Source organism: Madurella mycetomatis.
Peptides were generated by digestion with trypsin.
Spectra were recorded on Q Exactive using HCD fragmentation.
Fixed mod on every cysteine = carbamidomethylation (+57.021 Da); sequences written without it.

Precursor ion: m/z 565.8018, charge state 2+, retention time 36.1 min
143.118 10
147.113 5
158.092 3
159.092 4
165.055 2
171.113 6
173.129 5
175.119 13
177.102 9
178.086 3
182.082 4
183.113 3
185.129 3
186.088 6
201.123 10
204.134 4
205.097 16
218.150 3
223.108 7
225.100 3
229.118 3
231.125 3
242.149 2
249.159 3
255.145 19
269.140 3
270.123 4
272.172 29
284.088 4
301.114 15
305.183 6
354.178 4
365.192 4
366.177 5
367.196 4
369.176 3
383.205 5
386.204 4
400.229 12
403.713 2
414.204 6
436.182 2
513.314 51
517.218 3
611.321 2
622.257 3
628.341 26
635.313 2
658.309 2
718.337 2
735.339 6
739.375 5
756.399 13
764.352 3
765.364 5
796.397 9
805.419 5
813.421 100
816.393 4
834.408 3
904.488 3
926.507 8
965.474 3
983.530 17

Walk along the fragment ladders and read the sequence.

A precursor at m/z 565.8018 with charge 2+ means a neutral mass of 1129.589 Da.

Here is the y series, read from the C-terminus and starting from water plus a proton (19.018):
y1 175.119: +156.101 = R
y2 272.172: +97.053 = P
y3 400.229: +128.057 = Q
y4 513.314: +113.085 = L/I
y5 628.341: +115.027 = D
y6 756.399: +128.058 = Q
y7 813.421: +57.022 = G
y8 926.507: +113.086 = L/I
y9 983.530: +57.023 = G
From the last y ion to the whole peptide (MH+): 147.07 = F

Assigned peptide FGIGQDIQPR, theoretical mass 1129.588 Da. The steps do not tell L from I, so the letters chosen there are not shown by the ladders.

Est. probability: 99%
Assignments: 813.421 = y7; 513.314 = y4; 272.172 = y2; 628.341 = y5; 255.145 = y2-NH3; 983.530 = y9; 205.097 = b2; 301.114 = int. GQD; 756.399 = y6; 175.119 = y1; 400.229 = y3; 201.123 = int. DI-CO; 143.118 = int. GI-CO; 177.102 = a2; 796.397 = y7-NH3; 926.507 = y8; 171.113 = int. GI; 186.088 = int. GQ; 739.375 = y6-NH3; 383.205 = y3-NH3; 229.118 = int. DI; 158.092 = y1-NH3; 611.321 = y5-NH3; 242.149 = int. IQ